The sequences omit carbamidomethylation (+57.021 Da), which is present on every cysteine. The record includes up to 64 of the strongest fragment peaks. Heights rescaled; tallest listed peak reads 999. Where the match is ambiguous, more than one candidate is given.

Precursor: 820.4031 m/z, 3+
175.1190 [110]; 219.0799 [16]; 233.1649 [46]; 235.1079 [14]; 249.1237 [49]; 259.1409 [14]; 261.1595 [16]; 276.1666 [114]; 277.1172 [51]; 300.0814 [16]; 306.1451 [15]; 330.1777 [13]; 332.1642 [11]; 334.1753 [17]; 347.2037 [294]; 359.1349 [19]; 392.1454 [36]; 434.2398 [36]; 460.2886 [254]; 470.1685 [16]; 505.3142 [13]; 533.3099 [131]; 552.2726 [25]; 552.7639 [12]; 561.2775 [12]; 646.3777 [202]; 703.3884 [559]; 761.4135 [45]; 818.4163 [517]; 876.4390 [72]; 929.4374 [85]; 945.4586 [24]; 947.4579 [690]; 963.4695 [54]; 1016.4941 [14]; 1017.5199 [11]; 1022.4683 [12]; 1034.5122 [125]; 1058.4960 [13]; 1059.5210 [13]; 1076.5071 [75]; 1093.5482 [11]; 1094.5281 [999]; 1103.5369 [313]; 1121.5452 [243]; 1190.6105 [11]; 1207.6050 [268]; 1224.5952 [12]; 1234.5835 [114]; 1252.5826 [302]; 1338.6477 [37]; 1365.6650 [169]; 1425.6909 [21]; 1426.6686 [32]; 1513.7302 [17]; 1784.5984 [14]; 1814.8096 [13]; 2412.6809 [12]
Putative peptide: KAYAVLDDSASMLFEDGWIATR, 0.99
Formula: C110H167N27O35S
Precursor error: +1.5 ppm
Explained intensity: 94%
Organism: Sordaria macrospora
Labelled peaks: 1094.5281 y9, 947.4579 y8, 703.3884 y6, 818.4163 y7, 1103.5369 b11-H2O, 1252.5826 b12, 347.2037 y3, 1207.6050 y10, 460.2886 y4, 1121.5452 b11, 1365.6650 b13, 533.3099 b5, 1034.5122 b10, 1234.5835 b12-H2O, 276.1666 y2, 175.1190 y1, 929.4374 y8-H2O, 1076.5071 y9-H2O, 876.4390 b8, 963.4695 b9, 277.1172 FE internal, 249.1237 FE-CO internal, 233.1649 LF-CO internal, 761.4135 b7, 1338.6477 y11, 434.2398 b4, 392.1454 FED internal, 552.2726 b11-H2O(2+), 945.4586 b9-H2O, 1425.6909 y12, 359.1349 DGW internal, 334.1753 YAV internal, 219.0799 SM internal, 261.1595 LF internal, 306.1451 AYA internal, 259.1409 y2-NH3, 235.1079 AY internal, 1016.4941 b10-H2O, 330.1777 y3-NH3, 505.3142 a5, 561.2775 b11(2+), 1224.5952 a12, 552.7639 b11-NH3(2+), 332.1642 SML internal, 1093.5482 a11

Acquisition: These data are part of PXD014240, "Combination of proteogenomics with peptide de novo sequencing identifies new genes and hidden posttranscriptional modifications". Sample origin: Sordaria macrospora. Sample conditions: strain: R19027 (wild type); genotype: wild type; genome: PRJNA391581; material: mycelium; time: 7 days; medium: BMM liquid medium; method: trypsin digestion, pH 8. Digestion was done with trypsin.